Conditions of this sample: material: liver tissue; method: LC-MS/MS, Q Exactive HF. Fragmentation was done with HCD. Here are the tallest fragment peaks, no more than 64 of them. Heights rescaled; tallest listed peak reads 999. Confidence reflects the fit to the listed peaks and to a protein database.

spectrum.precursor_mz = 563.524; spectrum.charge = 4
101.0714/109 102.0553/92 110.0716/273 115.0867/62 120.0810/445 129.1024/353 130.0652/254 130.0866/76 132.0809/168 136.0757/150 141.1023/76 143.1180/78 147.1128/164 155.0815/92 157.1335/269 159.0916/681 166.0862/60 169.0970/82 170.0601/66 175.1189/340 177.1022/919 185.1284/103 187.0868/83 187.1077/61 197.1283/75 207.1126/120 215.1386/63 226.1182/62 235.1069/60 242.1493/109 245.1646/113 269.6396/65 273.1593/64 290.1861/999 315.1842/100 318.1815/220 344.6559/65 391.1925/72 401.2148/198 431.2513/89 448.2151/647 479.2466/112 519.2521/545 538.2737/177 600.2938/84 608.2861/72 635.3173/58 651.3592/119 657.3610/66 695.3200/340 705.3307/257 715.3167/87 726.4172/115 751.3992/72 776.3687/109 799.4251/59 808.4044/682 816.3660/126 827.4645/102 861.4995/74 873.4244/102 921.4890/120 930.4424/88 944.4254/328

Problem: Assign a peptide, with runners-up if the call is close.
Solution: KKDDGISFSNQTGPAWAGSER (confidence 0.99)

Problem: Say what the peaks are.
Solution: 159.0916 -> Imm-W; 448.2151 -> y4; 519.2521 -> y5; 120.0810 -> Imm-F; 129.1024 -> b2 2+; 175.1189 -> y1; 705.3307 -> y6; 101.0714 -> Imm-Q; 776.3687 -> y7; 873.4244 -> y8; 102.0553 -> Imm-E; 930.4424 -> y9; 391.1925 -> y3; 657.3610 -> b6; 344.6559 -> y6-NH3 2+; 226.1182 -> internal-GPA

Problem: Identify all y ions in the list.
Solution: y1, y3, y4, y5, y6, y7, y8 and y9.

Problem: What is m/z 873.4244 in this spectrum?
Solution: m/z 873.4244 = y8; the last 8 residues (PAWAGSER), charge 1+.

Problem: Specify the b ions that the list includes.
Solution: b2 and b6.